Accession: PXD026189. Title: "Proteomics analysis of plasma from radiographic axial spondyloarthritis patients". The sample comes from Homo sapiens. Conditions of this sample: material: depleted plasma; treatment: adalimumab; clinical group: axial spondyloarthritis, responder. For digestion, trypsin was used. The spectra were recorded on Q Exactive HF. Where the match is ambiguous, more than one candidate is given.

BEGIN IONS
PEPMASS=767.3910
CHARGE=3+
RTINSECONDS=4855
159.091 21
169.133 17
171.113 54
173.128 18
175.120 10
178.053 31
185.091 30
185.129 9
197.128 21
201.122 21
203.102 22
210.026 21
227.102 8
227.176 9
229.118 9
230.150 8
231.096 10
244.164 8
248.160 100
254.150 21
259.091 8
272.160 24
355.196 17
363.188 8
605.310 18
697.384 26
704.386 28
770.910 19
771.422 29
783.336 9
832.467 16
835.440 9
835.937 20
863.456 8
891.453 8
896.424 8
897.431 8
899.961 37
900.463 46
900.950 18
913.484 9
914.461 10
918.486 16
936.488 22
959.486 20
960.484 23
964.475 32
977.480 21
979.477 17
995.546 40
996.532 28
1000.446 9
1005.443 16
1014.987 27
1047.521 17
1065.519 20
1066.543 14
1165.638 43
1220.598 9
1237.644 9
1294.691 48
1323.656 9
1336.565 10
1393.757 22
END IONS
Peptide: GLTTEEEFVEGIYKVEIDTK
Estimated confidence: 99%
Mods: none; Molecular formula: C103H162N22O37; Theoretical neutral mass: 2299.1471 Da; Intensity explained: 62%; Source protein: Transthyretin (TTR, P02766); Specificity: one end was not made by the enzyme; Residues whose order the peaks leave open: G1-L2, G11-I12, E16-I17, T19-K20
Peak annotations: y2 at 248.160, y3 at 363.188, y5 at 605.310, y6 at 704.386, y7 at 832.467, y8 at 995.546, y10 at 1165.638, y11 at 1294.691, y12 at 1393.757, y12^2 at 697.384, y13^2 at 770.910, y14^2 at 835.440, y15^2 at 899.961, y16^2 at 964.475, y17^2 at 1014.987, y18^2 at 1065.519, b2 at 171.113, b3 at 272.160, y2-H2O at 230.150, y15-NH3^2 at 891.453, b3-H2O at 254.150, b4-H2O at 355.196, b17-H2O^2 at 960.484, a3 at 244.164, TT-H2O internal at 185.091, VE-CO internal at 201.122, TT internal at 203.102, VE internal at 229.118, TE internal at 231.096, EE internal at 259.091, y15^2+i at 900.463